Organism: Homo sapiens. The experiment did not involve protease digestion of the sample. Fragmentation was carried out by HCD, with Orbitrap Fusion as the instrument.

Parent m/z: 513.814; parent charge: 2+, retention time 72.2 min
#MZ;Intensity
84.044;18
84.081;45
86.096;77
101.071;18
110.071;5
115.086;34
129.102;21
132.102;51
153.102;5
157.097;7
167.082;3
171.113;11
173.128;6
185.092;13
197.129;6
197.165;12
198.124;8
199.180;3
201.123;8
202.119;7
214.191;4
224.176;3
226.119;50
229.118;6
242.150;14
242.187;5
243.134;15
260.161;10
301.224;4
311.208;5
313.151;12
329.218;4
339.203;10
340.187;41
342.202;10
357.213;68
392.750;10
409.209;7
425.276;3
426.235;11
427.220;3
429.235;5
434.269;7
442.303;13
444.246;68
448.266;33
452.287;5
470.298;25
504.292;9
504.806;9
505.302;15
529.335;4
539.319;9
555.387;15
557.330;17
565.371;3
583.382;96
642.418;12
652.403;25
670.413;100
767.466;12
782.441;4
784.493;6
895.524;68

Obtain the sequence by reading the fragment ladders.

The precursor, m/z 513.814 with charge state 2+, has neutral mass 1025.613 Da.

y-ion ladder, read starting at the C-terminus, from H2O plus a proton (19.018):
y1 132.102: +113.084 = L/I
y2 260.161: +128.059 = Q
y4 444.246: +184.085 = a gap (could be P + S, in either order)
y5 557.330: +113.084 = L/I
Step from the final y ion to the whole peptide (MH+): 469.29 = a stretch of undetermined residues

b series (read from the N-terminus; start 1.007, a proton):
b2 242.187: +241.180 = a gap (could be K + L/I, in either order)
b3 357.213: +115.026 = D
b4 470.298: +113.085 = L/I
b5 583.382: +113.084 = L/I
b6 670.413: +87.031 = S
b7 767.466: +97.053 = P
b8 895.524: +128.058 = Q
(MH+ - H2O) less the final b ion: 113.09 = L/I

Result: [241.180 Da]DLLSPQL, incomplete where a mass is shown. Any L could be I.

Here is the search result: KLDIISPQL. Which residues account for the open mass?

KL accounts for the 241.180 gap (calc. 241.179).
The peptide's calculated mass is 1025.612 Da.

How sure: 99%
Fragment annotation:
84.044  immonium Q-NH3
84.081  immonium K-NH3
86.096  immonium L/I
101.071  immonium Q
132.102  y1
157.097  internal SP-CO
167.082  internal SP-H2O
173.128  internal IS-CO
185.092  internal SP
198.124  internal PQ-CO
201.123  internal IS
214.191  a2
224.176  b2-H2O
226.119  internal PQ
229.118  internal LD
242.150  y2-H2O
242.187  b2
243.134  y2-NH3
260.161  y2
313.151  internal SPQ
329.218  a3
339.203  b3-H2O
340.187  b3-NH3
342.202  internal LDI
357.213  b3
426.235  y4-H2O
427.220  y4-NH3
429.235  internal DIIS
442.303  a4
444.246  y4
448.266  b8(2+)
452.287  b4-H2O
470.298  b4
504.806  prec-H2O(2+)
505.302  prec-NH3(2+)
539.319  y5-H2O
555.387  a5
557.330  y5
565.371  b5-H2O
583.382  b5
642.418  a6
652.403  b6-H2O
670.413  b6
767.466  b7
895.524  b8